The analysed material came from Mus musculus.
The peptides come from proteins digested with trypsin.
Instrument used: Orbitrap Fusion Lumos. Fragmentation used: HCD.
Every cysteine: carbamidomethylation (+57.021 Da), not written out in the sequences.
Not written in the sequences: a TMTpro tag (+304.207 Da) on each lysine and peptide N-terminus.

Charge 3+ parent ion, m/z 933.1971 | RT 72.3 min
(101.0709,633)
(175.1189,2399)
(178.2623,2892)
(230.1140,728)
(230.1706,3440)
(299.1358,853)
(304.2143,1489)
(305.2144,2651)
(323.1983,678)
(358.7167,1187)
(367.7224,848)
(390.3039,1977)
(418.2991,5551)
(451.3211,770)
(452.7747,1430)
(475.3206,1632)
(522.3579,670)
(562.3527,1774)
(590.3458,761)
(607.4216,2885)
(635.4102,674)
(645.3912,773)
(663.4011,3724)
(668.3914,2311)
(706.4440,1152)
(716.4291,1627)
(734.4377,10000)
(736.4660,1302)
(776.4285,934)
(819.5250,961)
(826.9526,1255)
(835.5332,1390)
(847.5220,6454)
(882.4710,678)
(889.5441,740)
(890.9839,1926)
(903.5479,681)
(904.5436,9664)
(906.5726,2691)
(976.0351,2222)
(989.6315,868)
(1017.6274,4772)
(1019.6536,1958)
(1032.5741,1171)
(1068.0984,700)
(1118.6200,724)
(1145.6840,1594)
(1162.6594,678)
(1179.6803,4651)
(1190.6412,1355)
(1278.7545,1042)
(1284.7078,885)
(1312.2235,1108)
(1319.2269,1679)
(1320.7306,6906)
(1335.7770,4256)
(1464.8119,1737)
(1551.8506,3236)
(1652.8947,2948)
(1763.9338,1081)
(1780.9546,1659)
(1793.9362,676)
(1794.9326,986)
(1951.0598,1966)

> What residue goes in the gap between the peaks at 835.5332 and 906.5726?
Observed 71.0394, residue mass 71.0371, matched to alanine (A).

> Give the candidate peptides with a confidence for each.
LGSTAIGIQTSEGVCLAVEKR, 99%

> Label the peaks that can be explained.
y1 = 175.12 | y2 = 607.42 | y2²⁺ = 304.21 | y3 = 736.47 | y4 = 835.53 | y5 = 906.57 | y6 = 1019.65 | y7 = 1179.68 | y7²⁺ = 590.35 | y8 = 1278.75 | y9 = 1335.78 | y9²⁺ = 668.39 | y10 = 1464.81 | y11 = 1551.85 | y11²⁺ = 776.43 | y12 = 1652.89 | y12²⁺ = 826.95 | y13 = 1780.95 | y13²⁺ = 890.98 | y15 = 1951.06 | y15²⁺ = 976.04 | y16²⁺ = 1032.57 | y17²⁺ = 1068.10 | y18²⁺ = 1118.62 | y20²⁺ = 1190.64 | b1 = 418.30 | b2 = 475.32 | b3 = 562.35 | b4 = 663.40 | b5 = 734.44 | b6 = 847.52 | b7 = 904.54 | b8 = 1017.63 | b9 = 1145.68 | y5-NH3 = 889.54 | y7-NH3 = 1162.66 | y13-NH3 = 1763.93 | y13-NH3²⁺ = 882.47 | b4-H2O = 645.39 | b5-H2O = 716.43 | a1 = 390.30 | a4 = 635.41 | a5 = 706.44 | a6 = 819.53 | a8 = 989.63 | int QT = 230.11 | Q immonium = 101.07 | whole tag = 305.21

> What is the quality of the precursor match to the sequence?
theoretical_mz=933.1961; error=+1.1 ppm.

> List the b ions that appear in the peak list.
b1, b2, b3, b4, b5, b6, b7, b8 and b9.

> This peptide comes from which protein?
Proteasome subunit alpha type-5 (Psma5, Q9Z2U1), residues 33 to 53.